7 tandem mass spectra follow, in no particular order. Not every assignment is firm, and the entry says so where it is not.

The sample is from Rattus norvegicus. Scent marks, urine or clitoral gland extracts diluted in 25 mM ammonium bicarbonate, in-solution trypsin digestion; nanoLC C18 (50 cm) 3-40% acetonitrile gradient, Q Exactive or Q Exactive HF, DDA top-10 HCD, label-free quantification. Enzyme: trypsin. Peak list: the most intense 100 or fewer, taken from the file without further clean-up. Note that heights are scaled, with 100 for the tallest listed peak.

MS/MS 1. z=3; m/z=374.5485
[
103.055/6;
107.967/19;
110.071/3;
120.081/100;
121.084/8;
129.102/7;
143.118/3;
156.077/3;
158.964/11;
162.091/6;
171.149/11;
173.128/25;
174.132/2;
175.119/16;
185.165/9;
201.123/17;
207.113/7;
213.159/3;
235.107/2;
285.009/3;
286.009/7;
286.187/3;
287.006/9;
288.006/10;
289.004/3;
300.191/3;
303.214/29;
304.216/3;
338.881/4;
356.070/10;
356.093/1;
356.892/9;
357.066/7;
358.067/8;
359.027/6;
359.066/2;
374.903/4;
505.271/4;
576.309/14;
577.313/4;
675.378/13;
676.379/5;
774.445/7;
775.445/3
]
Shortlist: {"FSIVVASDKR": "very high"}
Elemental formula: C50H84N14O15
Precursor mass error: -0.3 ppm
Specificity: one end was not made by the enzyme
Assigned peaks: 175.119 is y1 | 303.214 is y2 | 505.271 is y4 | 576.309 is y5 | 675.378 is y6 | 774.445 is y7 | 235.107 is b2 | 286.187 is y2-NH3 | 207.113 is a2 | 173.128 is internal-SI-CO | 185.165 is internal-IV-CO | 201.123 is internal-SI | 213.159 is internal-IV | 300.191 is internal-SIV | 120.081 is immonium F | 121.084 is immonium F isotope | 174.132 is internal-SI-CO isotope | 304.216 is y2 isotope | 577.313 is y5 isotope | 676.379 is y6 isotope | 775.445 is y7 isotope

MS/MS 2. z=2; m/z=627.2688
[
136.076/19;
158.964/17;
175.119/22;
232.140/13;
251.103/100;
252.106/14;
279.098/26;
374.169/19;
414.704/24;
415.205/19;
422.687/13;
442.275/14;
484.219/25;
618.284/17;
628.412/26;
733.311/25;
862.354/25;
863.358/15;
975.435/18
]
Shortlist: {"DYLEDQ[+0.9840]QEGR": "low", "DYLEDQQ[+0.9840]EGR": "low"}
From protein: Squalene synthase (Fdft1, Q02769)
Assigned peaks (first sequence): 175.119 is y1 | 232.140 is y2 | 618.284 is y5 | 733.311 is y6 | 862.354 is y7 | 975.435 is y8 | 279.098 is b2 | 374.169 is b3-H2O | 251.103 is a2 | 136.076 is immonium Y | 252.106 is a2 isotope | 863.358 is y7 isotope

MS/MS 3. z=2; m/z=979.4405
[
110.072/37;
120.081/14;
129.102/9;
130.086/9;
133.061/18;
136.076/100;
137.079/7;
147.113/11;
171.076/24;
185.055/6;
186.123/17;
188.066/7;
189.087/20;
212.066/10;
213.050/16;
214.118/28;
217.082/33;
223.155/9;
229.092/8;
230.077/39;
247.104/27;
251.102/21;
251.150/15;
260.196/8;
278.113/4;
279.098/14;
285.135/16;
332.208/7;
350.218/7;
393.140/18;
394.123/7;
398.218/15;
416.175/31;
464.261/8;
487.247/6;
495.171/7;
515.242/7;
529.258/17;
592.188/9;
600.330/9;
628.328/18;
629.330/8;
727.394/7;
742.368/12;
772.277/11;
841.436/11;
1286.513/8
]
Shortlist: {"TDYDNYVMFHLVNVNN": "high"}
Elemental formula: C87H124N22O28S
Precursor mass error: -0.6 ppm
From protein: Alpha-2u globulin (Obp3, Q63213)
Specificity: one end was not made by the enzyme
Assigned peaks: 133.061 is y1 | 247.104 is y2 | 217.082 is b2 | 495.171 is b4 | 772.277 is b6 | 1286.513 is b10 | 229.092 is y2-H2O | 230.077 is y2-NH3 | 592.188 is b5-NH3 | 189.087 is a2 | 186.123 is internal-VN-CO | 214.118 is internal-VN | 223.155 is internal-HL-CO | 251.102 is internal-DY-CO | 251.150 is internal-HL | 278.113 is internal-NY | 279.098 is internal-DY | 285.135 is internal-FH | 350.218 is internal-HLV | 393.140 is internal-YDN | 394.123 is internal-DYD | 398.218 is internal-FHL | 416.175 is internal-MFH | 464.261 is internal-HLVN | 515.242 is internal-VMFH | 529.258 is internal-MFHL | 110.072 is immonium H | 120.081 is immonium F | 136.076 is immonium Y | 137.079 is immonium Y isotope

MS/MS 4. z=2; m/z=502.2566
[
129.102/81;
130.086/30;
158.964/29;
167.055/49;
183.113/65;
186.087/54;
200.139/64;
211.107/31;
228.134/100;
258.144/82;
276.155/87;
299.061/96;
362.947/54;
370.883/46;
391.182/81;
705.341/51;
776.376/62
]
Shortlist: {"INASNLDEK": "very high"}
Elemental formula: C41H70N12O17
Precursor mass error: +0.5 ppm
From protein: Isopentenyl-diphosphate Delta-isomerase 1 (Idi1, O35760)
Specificity: one end was not made by the enzyme
Assigned peaks: 276.155 is y2 | 391.182 is y3 | 705.341 is y6 | 776.376 is y7 | 228.134 is b2 | 129.102 is y1-H2O | 130.086 is y1-NH3 | 258.144 is y2-H2O | 211.107 is b2-NH3 | 200.139 is a2 | 186.087 is internal-NA

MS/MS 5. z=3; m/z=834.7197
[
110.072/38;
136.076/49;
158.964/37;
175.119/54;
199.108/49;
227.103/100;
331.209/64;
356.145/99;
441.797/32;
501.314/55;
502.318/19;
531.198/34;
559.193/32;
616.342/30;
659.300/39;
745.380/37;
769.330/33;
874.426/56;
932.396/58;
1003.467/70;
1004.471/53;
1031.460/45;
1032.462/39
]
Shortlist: {"SC[+57.0215]SSHPLYVPEELEEEDAVGVR": "very high"}
Elemental formula: C106H164N28O40S
Precursor mass error: -0.3 ppm
Specificity: one end was not made by the enzyme
Assigned peaks: 175.119 is y1 | 331.209 is y3 | 501.314 is y5 | 616.342 is y6 | 745.380 is y7 | 874.426 is y8 | 1003.467 is y9 | 559.193 is b5 | 769.330 is b7 | 932.396 is b8 | 1031.460 is b9 | 531.198 is a5 | 199.108 is internal-PE-CO | 227.103 is internal-PE | 356.145 is internal-PEE | 110.072 is immonium H | 136.076 is immonium Y | 502.318 is y5 isotope | 1004.471 is y9 isotope | 1032.462 is b9 isotope

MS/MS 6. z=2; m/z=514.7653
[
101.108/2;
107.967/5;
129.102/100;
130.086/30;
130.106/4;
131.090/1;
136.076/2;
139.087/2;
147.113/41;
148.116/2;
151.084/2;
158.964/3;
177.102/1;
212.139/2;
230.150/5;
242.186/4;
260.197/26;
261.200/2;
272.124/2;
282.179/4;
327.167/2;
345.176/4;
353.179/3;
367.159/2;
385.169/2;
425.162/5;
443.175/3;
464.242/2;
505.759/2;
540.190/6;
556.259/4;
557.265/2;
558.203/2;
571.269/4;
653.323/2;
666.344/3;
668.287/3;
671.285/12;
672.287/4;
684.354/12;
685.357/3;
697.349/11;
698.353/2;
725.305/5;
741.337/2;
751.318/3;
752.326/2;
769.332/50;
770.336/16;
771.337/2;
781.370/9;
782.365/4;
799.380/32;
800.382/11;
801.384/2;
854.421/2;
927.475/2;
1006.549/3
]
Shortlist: {"TKDLSSDIK + a sodium ion in place of a proton (+21.982 Da) (site open)": "high"}
Assigned peaks: 147.113 is y1 | 260.197 is y2 | 571.269 is y5 | 684.354 is y6 | 799.380 is y7 | 927.475 is y8 | 464.242 is y8²⁺ | 230.150 is b2 | 345.176 is b3 | 769.332 is b7 | 385.169 is b7²⁺ | 129.102 is y1-H2O | 130.086 is y1-NH3 | 242.186 is y2-H2O | 666.344 is y6-H2O | 781.370 is y7-H2O | 212.139 is b2-H2O | 327.167 is b3-H2O | 751.318 is b7-H2O | 741.337 is a7 | 505.759 is precursor-H2O²⁺ | 425.162 is internal-LSSD[+21.9819] | 101.108 is immonium K | 130.106 is y1-H2O isotope | 131.090 is y1-NH3 isotope | 148.116 is y1 isotope | 261.200 is y2 isotope | 685.357 is y6 isotope | 752.326 is b7-H2O isotope | 770.336 is b7 isotope | 771.337 is b7 2nd isotope | 800.382 is y7 isotope | 801.384 is y7 2nd isotope

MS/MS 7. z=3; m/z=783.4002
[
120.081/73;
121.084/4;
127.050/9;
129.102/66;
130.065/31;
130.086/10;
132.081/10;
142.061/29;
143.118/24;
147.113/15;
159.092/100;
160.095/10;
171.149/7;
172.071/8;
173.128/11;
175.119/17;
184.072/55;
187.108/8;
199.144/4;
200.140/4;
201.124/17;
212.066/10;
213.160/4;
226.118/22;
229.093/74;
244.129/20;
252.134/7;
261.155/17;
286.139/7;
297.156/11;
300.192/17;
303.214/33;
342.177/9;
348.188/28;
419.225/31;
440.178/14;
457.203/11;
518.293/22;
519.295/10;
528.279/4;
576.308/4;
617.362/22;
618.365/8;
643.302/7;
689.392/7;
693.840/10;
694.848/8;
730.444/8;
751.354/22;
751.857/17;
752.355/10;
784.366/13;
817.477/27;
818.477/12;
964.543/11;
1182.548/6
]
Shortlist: {"[+57.0215]-GNLDVDKLNGDWFSIVVASNK": "moderate"}
Assigned peaks: 147.113 is y1 | 261.155 is y2 | 348.188 is y3 | 419.225 is y4 | 518.293 is y5 | 617.362 is y6 | 730.444 is y7 | 817.477 is y8 | 964.543 is y9 | 229.093 is b2 | 342.177 is b3 | 457.203 is b4 | 129.102 is y1-H2O | 130.086 is y1-NH3 | 244.129 is y2-NH3 | 212.066 is b2-NH3 | 440.178 is b4-NH3 | 171.149 is internal-VV-CO | 172.071 is internal-NG | 173.128 is internal-SI-CO | 199.144 is internal-VV | 201.124 is internal-SI | 213.160 is internal-IV | 300.192 is internal-SIV | 120.081 is immonium F | 159.092 is immonium W | 121.084 is immonium F isotope | 160.095 is immonium W isotope | 519.295 is y5 isotope | 618.365 is y6 isotope | 818.477 is y8 isotope